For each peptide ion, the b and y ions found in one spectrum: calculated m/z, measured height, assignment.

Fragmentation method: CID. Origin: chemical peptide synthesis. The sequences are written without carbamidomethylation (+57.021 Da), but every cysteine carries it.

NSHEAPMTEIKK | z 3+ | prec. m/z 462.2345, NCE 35
[147.113,6.3][y1]  [202.082,7.9][b2]  [234.596,3.2][b4++]  [259.171,1.6][y4++]  [270.114,3.2][b5++]
[275.208,4.8][y2]  [309.695,36.5][y5++]  [318.640,25.4][b6++]  [339.141,3.2][b3]  [375.215,6.3][y6++]
[384.161,6.3][b7++]  [388.292,15.9][y3]  [423.741,47.6][y7++]  [434.685,34.9][b8++]  [499.206,6.3][b9++]
[517.334,23.8][y4]  [523.781,14.3][y9++]  [539.221,20.6][b5]  [555.748,3.2][b10++]  [592.311,100.0][y10++]
[618.382,47.6][y5]  [619.795,17.5][b11++]  [636.274,17.5][b6]  [749.423,7.9][y6]  [767.314,11.1][b7]
[846.475,3.2][y7]  [868.362,1.6][b8]  [917.512,1.6][y8]  [997.404,1.6][b9]  [1110.488,4.8][b10]

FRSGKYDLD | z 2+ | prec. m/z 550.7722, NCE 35
[247.129,10.0][y2]  [304.177,11.0][b2]  [362.156,4.0][y3]  [370.198,8.0][b6++]  [391.209,4.0][b3]
[427.711,53.0][b7++]  [448.230,7.0][b4]  [477.238,2.0][y8++]  [484.253,100.0][b8++]  [525.219,3.0][y4]
[576.325,24.0][b5]  [710.336,1.0][y6]  [739.389,18.0][b6]  [797.368,7.0][y7]  [854.416,27.0][b7]

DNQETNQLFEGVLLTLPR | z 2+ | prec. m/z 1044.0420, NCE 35
[358.136,2.0][b3]  [385.256,48.0][y3]  [486.303,71.0][y4]  [487.178,25.0][b4]  [588.226,3.0][b5]
[599.388,74.0][y5]  [702.269,2.0][b6]  [712.472,100.0][y6]  [811.540,8.0][y7]  [830.328,7.0][b7]
[865.478,2.0][y15++]  [868.561,46.0][y8]  [929.507,10.0][y16++]  [943.412,18.0][b8]  [986.529,1.0][y17++]
[997.604,34.0][y9]  [1090.480,8.0][b9]  [1144.672,43.0][y10]  [1219.523,16.0][b10]  [1257.757,20.0][y11]
[1276.544,4.0][b11]  [1375.612,37.0][b12]  [1385.815,8.0][y12]  [1488.697,28.0][b13]  [1499.858,9.0][y13]
[1600.906,7.0][y14]  [1601.781,44.0][b14]  [1702.828,33.0][b15]  [1729.948,3.0][y15]  [1815.912,11.0][b16]

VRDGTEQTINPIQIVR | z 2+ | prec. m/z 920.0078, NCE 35
[274.187,3.6][y2]  [371.204,33.3][b3]  [387.271,7.1][y3]  [428.225,2.4][b4]  [500.757,1.2][b9++]
[515.330,14.3][y4]  [529.273,7.1][b5]  [557.778,2.4][b10++]  [591.354,2.4][y10++]  [606.304,8.3][b11++]
[628.414,4.8][y5]  [655.875,2.4][y11++]  [658.315,63.1][b6]  [662.846,4.8][b12++]  [706.399,1.2][y12++]
[725.467,96.4][y6]  [726.876,46.4][b13++]  [734.910,1.2][y13++]  [783.418,7.1][b14++]  [786.374,15.5][b7]
[792.423,1.2][y14++]  [832.952,2.4][b15++]  [839.510,78.6][y7]  [870.474,15.5][y15++]  [887.422,15.5][b8]
[952.594,38.1][y8]  [1000.506,29.8][b9]  [1053.641,48.8][y9]  [1114.549,88.1][b10]  [1181.700,100.0][y10]
[1211.601,3.6][b11]  [1310.743,17.9][y11]  [1324.686,29.8][b12]  [1411.790,7.1][y12]  [1452.744,22.6][b13]
[1468.812,72.6][y13]  [1565.828,17.9][b14]  [1583.839,40.5][y14]  [1664.897,42.8][b15]